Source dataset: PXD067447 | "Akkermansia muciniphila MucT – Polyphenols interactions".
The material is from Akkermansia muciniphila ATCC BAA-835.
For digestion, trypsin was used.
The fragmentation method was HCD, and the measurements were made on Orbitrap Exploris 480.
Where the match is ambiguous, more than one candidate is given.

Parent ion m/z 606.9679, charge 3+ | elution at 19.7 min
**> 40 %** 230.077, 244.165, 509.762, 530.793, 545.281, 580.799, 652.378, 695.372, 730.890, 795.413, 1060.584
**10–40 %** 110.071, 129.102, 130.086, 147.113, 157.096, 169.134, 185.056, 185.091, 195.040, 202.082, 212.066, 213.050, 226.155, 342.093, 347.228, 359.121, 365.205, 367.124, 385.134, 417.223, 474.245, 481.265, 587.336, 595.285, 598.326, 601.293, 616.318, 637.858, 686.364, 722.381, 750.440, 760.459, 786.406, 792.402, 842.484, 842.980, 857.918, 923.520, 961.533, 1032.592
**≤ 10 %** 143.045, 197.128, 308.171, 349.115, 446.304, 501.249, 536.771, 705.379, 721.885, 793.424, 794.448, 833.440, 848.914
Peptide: DNEADTLHYGKEVSLK
Certainty: 0.99
Mods: none; Molecular formula: C78H123N21O29; Theoretical neutral mass: 1817.8796 Da; Error: +1.3 ppm; Matched intensity: 53%; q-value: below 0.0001; Source protein: Type I restriction enzyme endonuclease subunit (Amuc_1913, B2UNL0); Position in protein: 93-108; Observed mass: 1817.882 Da; Order taken from the database: D1-N2, G10-V13, S14-L15
Identified fragments: {"110.071": "imm H", "129.102": "y_1-H2O", "130.086": "y_1-NH3", "147.113": "y_1", "202.082": "a_2", "212.066": "b_2-H2O", "213.050": "b_2-NH3", "230.077": "b_2", "342.093": "b_3-NH3", "347.228": "y_3", "359.121": "b_3", "530.793": "y_9++", "587.336": "y_10++", "601.293": "precursor-NH3+++", "637.858": "y_11++", "686.364": "y_12-H2O++", "695.372": "y_12++", "721.885": "y_13-H2O++", "722.381": "y_13-NH3++", "730.890": "y_13++", "760.459": "y_7", "786.406": "y_14-H2O++", "795.413": "y_14++", "923.520": "y_8", "1060.584": "y_9"}